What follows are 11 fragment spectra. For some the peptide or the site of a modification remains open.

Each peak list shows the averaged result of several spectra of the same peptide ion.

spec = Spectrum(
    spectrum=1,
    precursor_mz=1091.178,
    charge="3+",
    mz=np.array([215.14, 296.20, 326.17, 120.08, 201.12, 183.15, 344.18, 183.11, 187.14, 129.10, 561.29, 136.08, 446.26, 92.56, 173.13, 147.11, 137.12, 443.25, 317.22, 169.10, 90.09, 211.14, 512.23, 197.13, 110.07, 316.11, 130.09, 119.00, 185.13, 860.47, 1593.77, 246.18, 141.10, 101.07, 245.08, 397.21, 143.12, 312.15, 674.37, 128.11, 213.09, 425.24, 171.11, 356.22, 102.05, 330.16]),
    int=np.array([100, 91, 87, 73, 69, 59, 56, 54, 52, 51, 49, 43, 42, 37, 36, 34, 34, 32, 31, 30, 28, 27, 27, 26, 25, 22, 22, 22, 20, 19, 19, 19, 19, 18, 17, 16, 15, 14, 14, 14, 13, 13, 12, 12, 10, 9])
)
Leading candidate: VTLELSGC(cam)PIDAN(deam)GFCPMDKFDSVLN(deam)EAVK (high)
Stretches of unproven order: V1-T2, L3-E4, L5-C16, P17-D22, S23-V24
Peak assignments: E immonium at 102.05, F immonium at 120.08, y1-H2O+ at 129.10, y1-NH3+ at 130.09, internal-AV-CO at 143.12, y1+ at 147.11, internal-AV at 171.11, a2+ at 173.13, b2-H2O+ at 183.11, internal-PI-CO at 183.15, internal-TL-CO at 187.14, internal-TL-H2O at 197.13, b2+ at 201.12, internal-PI at 211.14, internal-TL at 215.14, internal-N(deam)E at 245.08, y2+ at 246.18, b3-H2O+ at 296.20, internal-ELS-H2O at 312.15, internal-N(deam)EA at 316.11, y3+ at 317.22, internal-PID at 326.17, internal-ELS at 330.16, internal-TLE at 344.18, internal-LEL at 356.22, internal-PIDA at 397.21, b4-H2O+ at 425.24, b4+ at 443.25, y4+ at 446.26, internal-PIDAN(deam) at 512.23, y5+ at 561.29, y6+ at 674.37, y8+ at 860.47, y14+ at 1593.77

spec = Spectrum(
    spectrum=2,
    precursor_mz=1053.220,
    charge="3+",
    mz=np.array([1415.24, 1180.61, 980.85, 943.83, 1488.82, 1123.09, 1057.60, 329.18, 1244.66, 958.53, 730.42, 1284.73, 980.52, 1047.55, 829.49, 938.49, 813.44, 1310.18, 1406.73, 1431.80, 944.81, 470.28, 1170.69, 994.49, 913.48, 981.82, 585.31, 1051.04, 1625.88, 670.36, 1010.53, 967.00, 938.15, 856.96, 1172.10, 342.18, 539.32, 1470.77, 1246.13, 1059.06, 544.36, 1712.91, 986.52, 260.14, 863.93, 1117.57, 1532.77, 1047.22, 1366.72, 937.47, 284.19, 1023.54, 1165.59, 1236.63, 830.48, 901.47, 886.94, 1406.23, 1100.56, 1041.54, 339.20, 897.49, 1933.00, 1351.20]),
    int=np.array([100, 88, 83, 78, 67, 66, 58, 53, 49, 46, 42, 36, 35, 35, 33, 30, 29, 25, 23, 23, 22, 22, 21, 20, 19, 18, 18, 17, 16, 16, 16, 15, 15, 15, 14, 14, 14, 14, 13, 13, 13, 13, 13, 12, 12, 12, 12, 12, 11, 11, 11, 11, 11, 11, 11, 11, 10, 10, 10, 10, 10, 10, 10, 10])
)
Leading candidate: TVQPLMKDGAALGYSHGFNIVEVGEQIRK (very high)
Protein: Ketol-acid reductoisomerase (NADP(+)) (ilvC, P05793)
Stretches of unproven order: T1-V2, G9-A10, G24-E25, Q26-K29
Peak assignments: internal-MK at 260.14, b3+ at 329.18, internal-QPL at 339.20, internal-PLM at 342.18, internal-PLMK at 470.28, b5+ at 539.32, y4+ at 544.36, internal-PLMKD at 585.31, b6+ at 670.36, y6+ at 730.42, y14++ at 813.44, y7+ at 829.49, y15++ at 856.96, b17++ at 863.93, b8+ at 913.48, b18++ at 937.47, y16++ at 938.49, y26+++ at 943.83, y8+ at 958.53, y17++ at 967.00, y27+++ at 986.52, b19++ at 994.49, y18++ at 1023.54, b10+ at 1041.54, p-H2O+++ at 1047.22, p-NH3+++ at 1047.55, b20++ at 1051.04, y9+ at 1057.60, y19++ at 1059.06, b21++ at 1100.56, y21++ at 1123.09, y10+ at 1170.69, y22-NH3++ at 1172.10, y22++ at 1180.61, y23++ at 1244.66, y11+ at 1284.73, y24++ at 1310.18, y25++ at 1366.72, y26-H2O++ at 1406.23, y26-NH3++ at 1406.73, y26++ at 1415.24, y12+ at 1431.80, y13+ at 1488.82, b15+ at 1532.77, y14+ at 1625.88, y15+ at 1712.91, y17+ at 1933.00

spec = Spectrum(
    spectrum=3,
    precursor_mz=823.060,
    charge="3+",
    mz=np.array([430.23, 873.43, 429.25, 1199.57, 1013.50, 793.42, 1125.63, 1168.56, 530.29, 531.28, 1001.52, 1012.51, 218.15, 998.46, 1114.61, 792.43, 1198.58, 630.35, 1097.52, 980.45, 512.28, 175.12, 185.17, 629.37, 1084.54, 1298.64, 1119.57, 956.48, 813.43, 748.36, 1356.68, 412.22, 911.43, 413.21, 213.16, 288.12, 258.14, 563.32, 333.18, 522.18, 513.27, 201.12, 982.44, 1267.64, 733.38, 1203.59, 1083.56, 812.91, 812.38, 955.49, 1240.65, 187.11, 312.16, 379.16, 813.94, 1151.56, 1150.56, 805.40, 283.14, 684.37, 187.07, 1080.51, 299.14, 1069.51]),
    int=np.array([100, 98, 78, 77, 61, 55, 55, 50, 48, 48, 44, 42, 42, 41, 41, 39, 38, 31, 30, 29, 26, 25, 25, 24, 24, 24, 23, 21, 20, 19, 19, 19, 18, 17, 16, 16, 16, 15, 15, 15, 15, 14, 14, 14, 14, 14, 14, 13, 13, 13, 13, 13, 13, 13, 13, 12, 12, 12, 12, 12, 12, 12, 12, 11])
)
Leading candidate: VKDQN(deam)YYSVAVN(deam)AGYYVTPN(deam)AK (very high)
Protein: Protease 7 (ompT, P09169)
Stretches of unproven order: V1-A10, A21-K22
Peak assignments: y2-NH3+ at 201.12, y2+ at 218.15, internal-SVA at 258.14, y3+ at 333.18, y4-H2O+ at 412.22, y4-NH3+ at 413.21, y4+ at 430.23, y5-H2O+ at 513.27, internal-DQN(deam)Y at 522.18, y5+ at 531.28, y6+ at 630.35, y7+ at 793.42, y8+ at 956.48, b8-NH3+ at 982.44, y9+ at 1013.50, b9-H2O+ at 1080.51, y10+ at 1084.54, b10-H2O+ at 1151.56, y11+ at 1199.57, y12+ at 1298.64

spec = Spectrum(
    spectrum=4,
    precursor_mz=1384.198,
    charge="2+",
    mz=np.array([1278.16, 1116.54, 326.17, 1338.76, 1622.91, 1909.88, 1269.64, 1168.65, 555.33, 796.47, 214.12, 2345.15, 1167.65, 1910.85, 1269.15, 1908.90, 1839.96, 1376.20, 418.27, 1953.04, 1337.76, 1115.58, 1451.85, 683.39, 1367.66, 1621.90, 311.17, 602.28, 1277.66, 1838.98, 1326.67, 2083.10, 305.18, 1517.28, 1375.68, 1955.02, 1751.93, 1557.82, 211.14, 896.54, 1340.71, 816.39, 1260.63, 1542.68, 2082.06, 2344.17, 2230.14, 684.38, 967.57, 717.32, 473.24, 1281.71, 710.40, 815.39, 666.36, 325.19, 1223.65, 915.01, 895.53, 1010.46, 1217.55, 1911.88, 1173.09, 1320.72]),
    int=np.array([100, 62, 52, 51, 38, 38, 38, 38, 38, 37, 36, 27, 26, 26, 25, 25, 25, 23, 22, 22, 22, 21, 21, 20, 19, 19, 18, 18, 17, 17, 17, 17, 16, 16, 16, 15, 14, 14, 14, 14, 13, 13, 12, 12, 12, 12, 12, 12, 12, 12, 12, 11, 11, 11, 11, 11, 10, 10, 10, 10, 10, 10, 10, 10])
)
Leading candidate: VNPIDFENSEGNLGLSN(deam)AVLQHLASK (very high)
Protein: Adenylosuccinate lyase (purB, P0AB89)
Stretches of unproven order: V1-N2, D5-F6, G11-N12, S16-A18, A24-K26
Peak assignments: b2+ at 214.12, y3+ at 305.18, b3+ at 311.17, internal-NPI at 325.19, internal-PID at 326.17, y4+ at 418.27, internal-PIDF at 473.24, y5+ at 555.33, internal-PIDFE at 602.28, y6-NH3+ at 666.36, y6+ at 683.39, y7+ at 796.47, b7+ at 815.39, y8+ at 895.53, y11+ at 1168.65, b23-NH3++ at 1223.65, y24-NH3++ at 1269.15, y24-NH3++ isotope at 1269.64, y24++ at 1277.66, y12+ at 1281.71, y13-H2O+ at 1320.72, y13+ at 1338.76, p-NH3++ at 1375.68, p-NH3++ isotope at 1376.20, y14+ at 1451.85, y16+ at 1622.91, y17+ at 1751.93, y18+ at 1838.98, y18+ isotope at 1839.96, y19+ at 1953.04, y20+ at 2082.06, y20+ isotope at 2083.10, y22+ at 2344.17, y22+ isotope at 2345.15

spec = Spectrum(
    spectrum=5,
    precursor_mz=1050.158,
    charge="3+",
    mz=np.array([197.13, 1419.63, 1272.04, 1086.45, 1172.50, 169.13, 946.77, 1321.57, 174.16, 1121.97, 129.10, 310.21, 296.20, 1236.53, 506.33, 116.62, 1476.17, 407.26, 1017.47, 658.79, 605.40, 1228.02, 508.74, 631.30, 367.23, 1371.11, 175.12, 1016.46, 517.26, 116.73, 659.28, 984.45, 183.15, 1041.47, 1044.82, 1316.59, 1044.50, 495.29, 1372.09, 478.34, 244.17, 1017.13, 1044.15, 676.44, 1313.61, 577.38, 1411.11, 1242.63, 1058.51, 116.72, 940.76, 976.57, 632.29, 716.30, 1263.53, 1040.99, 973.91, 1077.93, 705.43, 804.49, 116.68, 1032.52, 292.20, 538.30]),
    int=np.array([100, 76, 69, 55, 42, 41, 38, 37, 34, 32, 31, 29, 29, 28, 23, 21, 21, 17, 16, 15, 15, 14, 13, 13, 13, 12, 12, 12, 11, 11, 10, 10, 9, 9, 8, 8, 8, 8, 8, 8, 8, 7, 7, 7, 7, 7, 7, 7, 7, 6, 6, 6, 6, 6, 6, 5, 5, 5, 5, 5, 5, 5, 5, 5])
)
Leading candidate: VPLPVVAQ(deam)TAPEQQEEN(deam)NADNRDNGGMPR (moderate) / VPLPVVAQ(deam)TAPEQQEENN(deam)ADNRDNGGMPR (very low)
Protein: Ribonuclease E (rne, P21513)
Peak assignments under the best match: a2+ at 169.13, y1+ at 175.12, b2+ at 197.13, b3-H2O+ at 292.20, internal-PVV at 296.20, b3+ at 310.21, internal-PVVA at 367.23, b4+ at 407.26, a5+ at 478.34, b5+ at 506.33, y9++ at 508.74, y5+ at 517.26, internal-PLPVVA at 577.38, b6+ at 605.40, y6+ at 631.30, y6+ isotope at 632.29, y12++ at 658.79, b7+ at 676.44, y13++ at 716.30, y9+ at 1016.46, y28+++ at 1017.13, y28+++ isotope at 1017.47, p-H2O+++ at 1044.15, y19-NH3++ at 1077.93, y19++ at 1086.45, y20++ at 1121.97, y21++ at 1172.50, y22-H2O++ at 1228.02, y23-H2O++ at 1263.53, y12+ at 1316.59, y26-H2O++ at 1411.11

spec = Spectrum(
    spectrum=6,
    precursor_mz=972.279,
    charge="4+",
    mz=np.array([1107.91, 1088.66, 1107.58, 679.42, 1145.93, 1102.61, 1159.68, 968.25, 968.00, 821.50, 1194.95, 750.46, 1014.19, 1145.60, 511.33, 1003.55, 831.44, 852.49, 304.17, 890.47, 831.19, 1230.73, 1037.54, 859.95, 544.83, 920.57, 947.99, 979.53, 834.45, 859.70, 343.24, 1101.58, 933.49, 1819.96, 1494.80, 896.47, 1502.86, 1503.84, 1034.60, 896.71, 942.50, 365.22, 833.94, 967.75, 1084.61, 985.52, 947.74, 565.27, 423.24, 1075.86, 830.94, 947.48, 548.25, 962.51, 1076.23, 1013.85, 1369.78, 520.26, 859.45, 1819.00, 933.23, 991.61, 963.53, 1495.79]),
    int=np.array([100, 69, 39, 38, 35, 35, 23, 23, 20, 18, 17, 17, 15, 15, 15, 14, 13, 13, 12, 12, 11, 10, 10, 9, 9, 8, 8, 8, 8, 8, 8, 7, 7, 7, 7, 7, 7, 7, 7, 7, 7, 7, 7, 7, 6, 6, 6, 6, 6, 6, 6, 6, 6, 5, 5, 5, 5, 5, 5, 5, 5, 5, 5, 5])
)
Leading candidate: VKTNSSSSVLVGPLFGSSAPAPVTVGN(deam)TAAPAVAAPAPAPVK (high)
Protein: Maltose operon periplasmic protein (malM, P03841)
Stretches of unproven order: V1-V9, G12-L14, F15-S17, S18-A19, P20-V23, T24-V25, G26-T28, P36-A37, P38-A39, P40-K42
Peak assignments: y3+ at 343.24, internal-PAPV at 365.22, y5+ at 511.33, y12++ at 544.83, y7+ at 679.42, y8+ at 750.46, y9+ at 821.50, b17++ at 830.94, y19++ at 852.49, b9+ at 890.47, y10+ at 920.57, b10-H2O+ at 985.52, y11+ at 991.61, b10+ at 1003.55, y23++ at 1034.60, b11-H2O+ at 1084.61, y12+ at 1088.66, b11+ at 1102.61, y14+ at 1230.73, b14+ at 1369.78, y17+ at 1503.84, b19+ at 1819.00

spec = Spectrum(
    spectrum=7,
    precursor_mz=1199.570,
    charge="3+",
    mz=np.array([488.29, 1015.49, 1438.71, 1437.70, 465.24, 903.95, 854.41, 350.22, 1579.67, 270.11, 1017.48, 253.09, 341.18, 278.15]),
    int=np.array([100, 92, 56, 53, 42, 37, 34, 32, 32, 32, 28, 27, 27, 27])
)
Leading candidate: VIHDISEMN(deam)RIEPGDVLVTDMTDPDWEPIMK (high)
Protein: Phosphoenolpyruvate synthase (ppsA, P23538)
Stretches of unproven order: V1-H3, I5-E12, P13-D15, L17-D23, P24-E27, P28-I29, M30-K31
Peak assignments: internal-HD at 253.09, internal-PGD at 270.11, y2+ at 278.15, b3+ at 350.22, b4+ at 465.24, y4+ at 488.29, b15++ at 854.41, b16++ at 903.95, y8+ at 1015.49, b12+ at 1438.71

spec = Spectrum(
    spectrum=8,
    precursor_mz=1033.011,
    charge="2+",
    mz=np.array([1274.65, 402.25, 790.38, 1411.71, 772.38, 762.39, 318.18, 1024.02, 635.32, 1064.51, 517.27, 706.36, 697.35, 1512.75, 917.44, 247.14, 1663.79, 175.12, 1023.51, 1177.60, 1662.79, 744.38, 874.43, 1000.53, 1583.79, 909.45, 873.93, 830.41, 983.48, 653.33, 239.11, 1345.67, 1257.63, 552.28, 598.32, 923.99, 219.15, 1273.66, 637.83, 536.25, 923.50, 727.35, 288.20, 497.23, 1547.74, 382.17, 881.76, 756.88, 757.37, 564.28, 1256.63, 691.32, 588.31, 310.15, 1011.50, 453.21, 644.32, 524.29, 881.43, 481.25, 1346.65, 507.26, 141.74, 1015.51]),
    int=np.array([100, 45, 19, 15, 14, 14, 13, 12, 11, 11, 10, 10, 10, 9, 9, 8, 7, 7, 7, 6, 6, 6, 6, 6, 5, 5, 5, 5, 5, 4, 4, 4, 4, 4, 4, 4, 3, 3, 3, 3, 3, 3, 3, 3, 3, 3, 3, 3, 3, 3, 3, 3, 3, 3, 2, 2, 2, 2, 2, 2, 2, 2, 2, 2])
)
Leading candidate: VFAYATHPIFSGN(deam)AAN(deam)NLR (very high)
Protein: Ribose-phosphate pyrophosphokinase (prs, P0A717)
Stretches of unproven order: P8-I9, F10-A14
Peak assignments: y1+ at 175.12, a2+ at 219.15, b2+ at 247.14, y2+ at 288.20, internal-ATH at 310.15, b3+ at 318.18, internal-FAY at 382.17, y3+ at 402.25, internal-FAYA at 453.21, b4+ at 481.25, y4+ at 517.27, a5+ at 524.29, b5+ at 552.28, y5+ at 588.31, b6-H2O+ at 635.32, b6+ at 653.33, y14++ at 757.37, a7+ at 762.39, b7-H2O+ at 772.38, b7+ at 790.38, y16++ at 874.43, y18++ at 983.48, b9+ at 1000.53, p-H2O++ at 1024.02, y12-H2O+ at 1257.63, b16+ at 1663.79

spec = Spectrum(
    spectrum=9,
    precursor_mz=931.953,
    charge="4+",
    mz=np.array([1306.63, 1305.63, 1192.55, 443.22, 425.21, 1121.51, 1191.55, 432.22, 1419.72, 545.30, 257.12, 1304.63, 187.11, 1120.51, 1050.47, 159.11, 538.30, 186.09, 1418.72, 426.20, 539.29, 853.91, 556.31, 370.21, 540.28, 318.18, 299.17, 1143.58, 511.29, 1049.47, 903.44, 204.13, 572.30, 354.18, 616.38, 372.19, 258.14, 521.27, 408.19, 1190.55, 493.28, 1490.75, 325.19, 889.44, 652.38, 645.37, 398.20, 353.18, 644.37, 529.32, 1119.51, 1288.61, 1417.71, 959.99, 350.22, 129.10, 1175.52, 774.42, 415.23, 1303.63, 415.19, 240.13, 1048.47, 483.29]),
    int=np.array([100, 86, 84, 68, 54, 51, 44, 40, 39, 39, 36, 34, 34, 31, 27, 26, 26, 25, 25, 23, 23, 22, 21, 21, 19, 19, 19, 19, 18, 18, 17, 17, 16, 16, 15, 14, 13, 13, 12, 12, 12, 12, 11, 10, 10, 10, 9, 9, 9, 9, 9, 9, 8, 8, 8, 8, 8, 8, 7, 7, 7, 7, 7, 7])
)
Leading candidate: VIHDISEMN(deam)RIEPGDVLVTDMTDPDWEPIMKK (low)
Peak assignments: y1-H2O+ at 129.10, b3+ at 350.22, y9++ at 572.30, y5+ at 616.38, y14++ at 853.91, y15++ at 903.44, y16++ at 959.99, y9+ at 1143.58, y12+ at 1490.75

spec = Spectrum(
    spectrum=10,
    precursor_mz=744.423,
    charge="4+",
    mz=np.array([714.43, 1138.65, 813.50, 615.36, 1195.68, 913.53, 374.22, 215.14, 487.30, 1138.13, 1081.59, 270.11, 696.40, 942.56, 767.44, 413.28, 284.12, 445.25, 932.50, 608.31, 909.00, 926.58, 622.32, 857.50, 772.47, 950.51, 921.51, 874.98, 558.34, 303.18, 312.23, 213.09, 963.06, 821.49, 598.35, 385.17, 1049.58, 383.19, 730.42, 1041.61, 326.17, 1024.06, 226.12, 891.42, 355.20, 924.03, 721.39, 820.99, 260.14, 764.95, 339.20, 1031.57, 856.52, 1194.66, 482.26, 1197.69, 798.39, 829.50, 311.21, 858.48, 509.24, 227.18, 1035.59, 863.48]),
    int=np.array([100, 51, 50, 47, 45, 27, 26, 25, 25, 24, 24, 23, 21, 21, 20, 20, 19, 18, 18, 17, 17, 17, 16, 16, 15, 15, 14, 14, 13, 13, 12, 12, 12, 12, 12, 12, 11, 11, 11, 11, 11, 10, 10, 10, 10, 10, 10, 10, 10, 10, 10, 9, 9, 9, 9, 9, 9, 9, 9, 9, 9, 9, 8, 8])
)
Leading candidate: VSGGLHGVGVSVVN(deam)ALSQKLELVIQREGK (high)
Protein: DNA gyrase subunit B (gyrB, P0AES6)
Stretches of unproven order: V1-G7, V8-V10, V13-N14, L16-E21, I24-K29
Peak assignments: b3-H2O+ at 226.12, b7+ at 608.31, y6+ at 730.42, y14++ at 820.99, y14++ isotope at 821.49, y7+ at 829.50, y15++ at 856.52, b10+ at 863.48, b11-H2O+ at 932.50, y8+ at 942.56, b11+ at 950.51, b12-H2O+ at 1031.57, b12+ at 1049.58

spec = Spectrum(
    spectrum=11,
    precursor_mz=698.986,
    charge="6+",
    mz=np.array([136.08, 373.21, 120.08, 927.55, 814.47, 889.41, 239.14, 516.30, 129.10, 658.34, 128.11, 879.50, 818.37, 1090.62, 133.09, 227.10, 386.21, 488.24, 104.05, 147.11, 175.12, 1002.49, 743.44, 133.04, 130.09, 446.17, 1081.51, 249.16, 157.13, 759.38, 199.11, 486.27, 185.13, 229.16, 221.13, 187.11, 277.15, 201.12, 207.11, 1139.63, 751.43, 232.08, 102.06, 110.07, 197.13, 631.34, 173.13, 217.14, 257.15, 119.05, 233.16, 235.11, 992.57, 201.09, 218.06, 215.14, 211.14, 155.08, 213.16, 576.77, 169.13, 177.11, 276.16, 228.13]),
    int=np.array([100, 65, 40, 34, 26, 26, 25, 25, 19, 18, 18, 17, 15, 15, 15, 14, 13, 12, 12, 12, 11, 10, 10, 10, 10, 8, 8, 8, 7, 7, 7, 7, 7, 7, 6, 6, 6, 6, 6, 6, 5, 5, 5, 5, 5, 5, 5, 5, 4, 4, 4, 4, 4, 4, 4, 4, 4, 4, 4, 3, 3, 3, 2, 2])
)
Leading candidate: VTGDKNPDYTGTYVFTNDFAALMSDTPDAPESHDPLMR (low)
Peak assignments: E immonium at 102.06, M immonium at 104.05, H immonium at 110.07, F immonium at 120.08, Y immonium at 136.08, a2+ at 173.13, y1+ at 175.12, b2+ at 201.12, y4+ at 516.30, y10++ at 576.77, y9+ at 1081.51

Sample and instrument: Sample: Escherichia coli. Which fragmentation method? HCD.